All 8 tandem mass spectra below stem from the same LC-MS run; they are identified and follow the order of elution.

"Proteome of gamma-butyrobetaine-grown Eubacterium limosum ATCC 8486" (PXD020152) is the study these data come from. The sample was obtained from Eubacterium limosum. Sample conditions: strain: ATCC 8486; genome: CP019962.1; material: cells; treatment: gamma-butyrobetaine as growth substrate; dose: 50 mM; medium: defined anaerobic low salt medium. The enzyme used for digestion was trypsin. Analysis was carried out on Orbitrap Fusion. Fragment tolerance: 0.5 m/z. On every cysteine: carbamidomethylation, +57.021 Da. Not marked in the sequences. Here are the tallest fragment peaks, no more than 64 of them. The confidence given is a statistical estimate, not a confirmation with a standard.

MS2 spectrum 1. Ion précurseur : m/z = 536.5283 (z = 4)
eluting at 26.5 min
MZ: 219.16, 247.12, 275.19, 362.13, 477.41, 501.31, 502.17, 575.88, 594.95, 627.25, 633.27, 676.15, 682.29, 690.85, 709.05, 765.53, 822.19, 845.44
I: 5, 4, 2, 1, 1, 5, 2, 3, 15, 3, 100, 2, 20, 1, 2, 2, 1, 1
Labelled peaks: 501.31: y4, 575.88: y16+++, 594.95: y17+++, 633.27: y18+++, 247.12: b2, 362.13: b3, 765.53: b15++, 219.16: a2, 502.17: y4 13C
Peptide: VFDGMGRPTDGGPEIIPEKK
Reliability: 99%
Calculated mass: 2142.0779 Da

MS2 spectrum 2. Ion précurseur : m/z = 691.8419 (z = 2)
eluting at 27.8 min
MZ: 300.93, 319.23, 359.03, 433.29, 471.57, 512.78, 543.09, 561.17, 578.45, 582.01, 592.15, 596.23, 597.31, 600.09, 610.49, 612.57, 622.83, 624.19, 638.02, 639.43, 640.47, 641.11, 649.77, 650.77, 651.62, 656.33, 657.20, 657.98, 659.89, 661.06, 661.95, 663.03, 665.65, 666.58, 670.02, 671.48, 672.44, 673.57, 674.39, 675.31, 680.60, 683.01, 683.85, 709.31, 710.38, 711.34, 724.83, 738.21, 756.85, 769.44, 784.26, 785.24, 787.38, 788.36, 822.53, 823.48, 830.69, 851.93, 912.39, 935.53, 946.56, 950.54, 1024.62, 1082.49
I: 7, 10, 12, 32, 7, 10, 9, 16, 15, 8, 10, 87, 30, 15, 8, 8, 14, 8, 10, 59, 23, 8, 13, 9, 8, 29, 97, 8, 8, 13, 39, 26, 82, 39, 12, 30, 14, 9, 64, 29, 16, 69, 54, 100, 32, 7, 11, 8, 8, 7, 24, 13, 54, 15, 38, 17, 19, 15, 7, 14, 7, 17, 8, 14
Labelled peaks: 319.23: y3, 433.29: y4, 596.23: y5, 709.31: y6, 822.53: y7, 935.53: y8, 1082.49: y9, 561.17: b6, 674.39: b7, 787.38: b8, 950.54: b9, 656.33: b7-H2O, 769.44: b8-H2O, 683.01: parent-H2O++, 597.31: y5 13C, 675.31: b7 13C, 710.38: y6 13C, 788.36: b8 13C, 823.48: y7 13C
Peptide: GGADM(ox)LIIYNSGR
Reliability: 99%
Calculated mass: 1381.6660 Da

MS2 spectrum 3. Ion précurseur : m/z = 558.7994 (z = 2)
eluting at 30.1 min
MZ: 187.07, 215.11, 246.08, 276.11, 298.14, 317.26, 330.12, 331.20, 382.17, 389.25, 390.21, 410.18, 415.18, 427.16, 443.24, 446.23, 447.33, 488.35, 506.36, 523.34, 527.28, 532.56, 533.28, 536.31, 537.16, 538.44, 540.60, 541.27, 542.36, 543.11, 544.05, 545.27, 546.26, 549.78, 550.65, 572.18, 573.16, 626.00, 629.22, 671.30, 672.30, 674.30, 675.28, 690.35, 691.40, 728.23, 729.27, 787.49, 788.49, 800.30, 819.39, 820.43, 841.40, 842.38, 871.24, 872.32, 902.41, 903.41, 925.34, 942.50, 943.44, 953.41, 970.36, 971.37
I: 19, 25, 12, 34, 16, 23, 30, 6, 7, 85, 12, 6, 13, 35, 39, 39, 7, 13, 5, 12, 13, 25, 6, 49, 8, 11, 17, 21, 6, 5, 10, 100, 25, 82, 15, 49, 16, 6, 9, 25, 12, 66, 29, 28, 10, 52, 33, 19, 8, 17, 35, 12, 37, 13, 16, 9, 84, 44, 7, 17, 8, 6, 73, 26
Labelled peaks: 276.11: y2, 389.25: y3, 488.35: y4, 545.27: y5, 674.30: y6, 787.49: y7, 902.41: y8, 215.11: b2, 330.12: b3, 443.24: b4, 572.18: b5, 629.22: b6, 728.23: b7, 841.40: b8, 942.50: b9, 527.28: y5-H2O, 187.07: a2, 415.18: a4, 549.78: parent-H2O++, 390.21: y3 13C, 546.26: y5 13C, 573.16: b5 13C, 675.28: y6 13C, 788.49: y7 13C, 842.38: b8 13C, 903.41: y8 13C, 943.44: b9 13C
Peptide: DVDLEGVITR
Reliability: 99%
Calculated mass: 1115.5823 Da

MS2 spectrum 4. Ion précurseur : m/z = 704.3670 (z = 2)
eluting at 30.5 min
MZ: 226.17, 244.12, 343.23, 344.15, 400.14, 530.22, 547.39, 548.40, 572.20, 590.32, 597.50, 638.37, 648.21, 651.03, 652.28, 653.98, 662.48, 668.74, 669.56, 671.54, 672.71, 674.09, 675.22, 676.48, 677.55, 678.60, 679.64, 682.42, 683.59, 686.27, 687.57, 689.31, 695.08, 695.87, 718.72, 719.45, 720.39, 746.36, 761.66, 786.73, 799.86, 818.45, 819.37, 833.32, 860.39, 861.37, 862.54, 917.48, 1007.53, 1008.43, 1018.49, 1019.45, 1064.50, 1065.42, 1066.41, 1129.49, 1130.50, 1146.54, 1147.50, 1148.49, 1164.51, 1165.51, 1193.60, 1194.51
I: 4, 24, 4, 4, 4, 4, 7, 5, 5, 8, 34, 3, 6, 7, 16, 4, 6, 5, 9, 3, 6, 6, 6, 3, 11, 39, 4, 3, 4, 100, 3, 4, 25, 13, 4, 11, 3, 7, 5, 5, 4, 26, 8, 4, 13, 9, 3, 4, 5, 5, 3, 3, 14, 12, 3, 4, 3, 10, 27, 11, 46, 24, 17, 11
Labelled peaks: 244.12: y2, 343.23: y3, 400.14: y4, 547.39: y5, 746.36: y7, 860.39: y8, 1007.53: y9, 1064.50: y10, 1193.60: y11, 597.50: y11++, 653.98: y12++, 344.15: b3, 861.37: b8, 1008.43: b9, 1164.51: b11, 226.17: y2-H2O, 1146.54: b11-H2O, 1147.50: b11-NH3, 695.08: parent-H2O++, 862.54: b8 13C, 1148.49: b11-NH3 13C, 1165.51: b11 13C, 1194.51: y11 13C
Peptide: TIEGFNAQFGVPK
Reliability: 99%
Calculated mass: 1406.7194 Da

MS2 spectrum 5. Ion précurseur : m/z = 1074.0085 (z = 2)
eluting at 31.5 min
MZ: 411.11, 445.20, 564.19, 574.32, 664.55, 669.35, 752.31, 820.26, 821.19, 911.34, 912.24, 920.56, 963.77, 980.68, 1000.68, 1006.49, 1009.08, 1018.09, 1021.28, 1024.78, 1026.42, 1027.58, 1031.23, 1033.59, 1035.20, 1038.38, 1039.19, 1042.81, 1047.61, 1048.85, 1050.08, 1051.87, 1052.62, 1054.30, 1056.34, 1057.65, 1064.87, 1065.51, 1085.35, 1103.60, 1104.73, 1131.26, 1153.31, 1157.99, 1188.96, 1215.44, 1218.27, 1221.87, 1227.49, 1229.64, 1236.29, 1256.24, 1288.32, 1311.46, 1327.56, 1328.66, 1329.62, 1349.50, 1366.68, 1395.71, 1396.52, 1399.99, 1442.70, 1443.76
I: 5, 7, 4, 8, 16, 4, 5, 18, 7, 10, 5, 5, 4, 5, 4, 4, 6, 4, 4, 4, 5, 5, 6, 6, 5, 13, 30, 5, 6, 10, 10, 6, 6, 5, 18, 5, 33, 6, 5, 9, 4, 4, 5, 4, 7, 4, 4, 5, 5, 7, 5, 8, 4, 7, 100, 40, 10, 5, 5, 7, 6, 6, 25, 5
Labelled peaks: 669.35: y6, 911.34: y8, 1026.42: y9, 1327.56: y12, 664.55: y12++, 1442.70: y13, 820.26: b7, 1349.50: b12, 574.32: b5-H2O, 564.19: a5, 1064.87: parent-H2O++, 821.19: b7 13C, 912.24: y8 13C, 1328.66: y12 13C, 1443.76: y13 13C
Peptide: ELGYEIDPGFDIEHSGVNR
Reliability: 90%
Calculated mass: 2145.9967 Da

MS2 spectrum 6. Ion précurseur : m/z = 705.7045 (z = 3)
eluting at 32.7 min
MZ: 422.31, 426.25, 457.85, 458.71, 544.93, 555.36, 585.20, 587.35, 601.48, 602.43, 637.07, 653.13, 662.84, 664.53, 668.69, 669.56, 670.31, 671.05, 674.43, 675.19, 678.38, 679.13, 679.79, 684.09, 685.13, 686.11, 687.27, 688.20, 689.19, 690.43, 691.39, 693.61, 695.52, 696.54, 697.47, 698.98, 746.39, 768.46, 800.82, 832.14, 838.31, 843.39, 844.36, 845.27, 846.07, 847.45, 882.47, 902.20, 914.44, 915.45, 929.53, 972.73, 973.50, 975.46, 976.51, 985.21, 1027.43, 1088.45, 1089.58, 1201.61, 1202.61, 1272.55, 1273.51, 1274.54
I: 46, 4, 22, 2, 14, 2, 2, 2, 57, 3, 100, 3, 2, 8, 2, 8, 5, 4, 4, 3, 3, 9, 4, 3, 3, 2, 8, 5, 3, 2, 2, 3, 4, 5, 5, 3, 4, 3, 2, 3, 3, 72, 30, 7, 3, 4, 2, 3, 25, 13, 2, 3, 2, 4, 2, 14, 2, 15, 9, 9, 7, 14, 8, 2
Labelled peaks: 746.39: y7, 843.39: y8, 422.31: y8++, 914.44: y9, 457.85: y9++, 1027.43: y10, 426.25: b5, 555.36: b6, 847.45: b8, 975.46: b9, 1088.45: b10, 544.93: b10++, 1201.61: b11, 601.48: b11++, 1272.55: b12, 637.07: b12++, 985.21: b19++, 844.36: y8 13C, 915.45: y9 13C, 976.51: b9 13C, 1089.58: b10 13C, 1202.61: b11 13C, 1273.51: b12 13C
Peptide: AVAALEEYQLIAPGEEQGVK
Reliability: 99%
Calculated mass: 2114.0895 Da

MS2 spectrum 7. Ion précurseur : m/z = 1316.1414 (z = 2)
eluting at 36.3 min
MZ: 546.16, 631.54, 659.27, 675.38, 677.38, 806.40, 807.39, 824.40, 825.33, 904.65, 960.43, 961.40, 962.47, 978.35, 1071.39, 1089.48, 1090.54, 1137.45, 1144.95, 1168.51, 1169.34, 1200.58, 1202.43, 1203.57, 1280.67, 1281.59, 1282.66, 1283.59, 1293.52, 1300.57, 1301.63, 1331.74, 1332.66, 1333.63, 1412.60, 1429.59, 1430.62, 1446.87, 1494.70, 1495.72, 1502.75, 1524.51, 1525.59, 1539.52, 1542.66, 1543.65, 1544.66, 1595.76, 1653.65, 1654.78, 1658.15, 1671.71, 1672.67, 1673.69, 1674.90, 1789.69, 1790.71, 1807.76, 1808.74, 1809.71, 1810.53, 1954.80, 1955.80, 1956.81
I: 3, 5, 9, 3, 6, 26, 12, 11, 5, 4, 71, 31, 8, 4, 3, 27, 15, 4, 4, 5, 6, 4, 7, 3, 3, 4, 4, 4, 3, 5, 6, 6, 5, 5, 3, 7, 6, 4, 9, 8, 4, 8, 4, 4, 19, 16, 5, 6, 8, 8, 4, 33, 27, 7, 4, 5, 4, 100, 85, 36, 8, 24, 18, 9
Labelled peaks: 806.40: y8, 960.43: y10, 1089.48: y11, 1202.43: y12, 1331.74: y13, 1494.70: y14, 1595.76: y15, 1807.76: y17, 1954.80: y18, 677.38: b6, 824.40: b7, 1137.45: b10, 1300.57: b11, 1429.59: b12, 1542.66: b13, 1671.71: b14, 1071.39: y11-H2O, 1789.69: y17-H2O, 546.16: b5-H2O, 659.27: b6-H2O, 1412.60: b12-NH3, 1653.65: b14-H2O, 807.39: y8 13C, 825.33: b7 13C, 961.40: y10 13C, 1090.54: y11 13C, 1203.57: y12 13C, 1332.66: y13 13C, 1430.62: b12 13C, 1495.72: y14 13C, 1543.65: b13 13C, 1654.78: b14-H2O 13C, 1672.67: b14 13C, 1808.74: y17 13C, 1955.80: y18 13C
Peptide: TLEGYLFPDTYEIEPGSTASDVVK
Reliability: 90%
Calculated mass: 2630.2639 Da

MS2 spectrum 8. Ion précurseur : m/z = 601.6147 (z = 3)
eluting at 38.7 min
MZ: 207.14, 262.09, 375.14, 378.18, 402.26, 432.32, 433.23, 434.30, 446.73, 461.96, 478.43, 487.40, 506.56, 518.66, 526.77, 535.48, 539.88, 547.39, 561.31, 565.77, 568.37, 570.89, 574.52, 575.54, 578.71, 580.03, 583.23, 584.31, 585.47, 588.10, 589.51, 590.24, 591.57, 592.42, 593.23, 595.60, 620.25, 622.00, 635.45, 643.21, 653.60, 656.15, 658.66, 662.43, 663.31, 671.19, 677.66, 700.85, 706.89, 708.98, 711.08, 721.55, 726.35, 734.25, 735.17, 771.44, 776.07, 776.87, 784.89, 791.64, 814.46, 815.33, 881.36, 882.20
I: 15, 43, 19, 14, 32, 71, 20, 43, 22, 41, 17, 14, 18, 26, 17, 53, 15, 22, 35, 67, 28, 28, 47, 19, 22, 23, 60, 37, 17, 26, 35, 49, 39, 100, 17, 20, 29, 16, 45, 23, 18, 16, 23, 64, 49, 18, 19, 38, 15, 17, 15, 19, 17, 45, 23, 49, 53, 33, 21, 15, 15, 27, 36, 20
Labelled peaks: 262.09: y2, 375.14: y3, 432.32: y4, 561.31: y5, 662.43: y6, 461.96: y8++, 535.48: y9++, 570.89: y10++, 784.89: y14++, 592.42: b5, 734.25: b7, 881.36: b8, 622.00: b11++, 771.44: b14++, 207.14: a2, 433.23: y4 13C, 593.23: b5 13C, 735.17: b7 13C, 882.20: b8 13C
Peptide: SFDELAAFMETEGLSR
Reliability: 99%
Calculated mass: 1801.8193 Da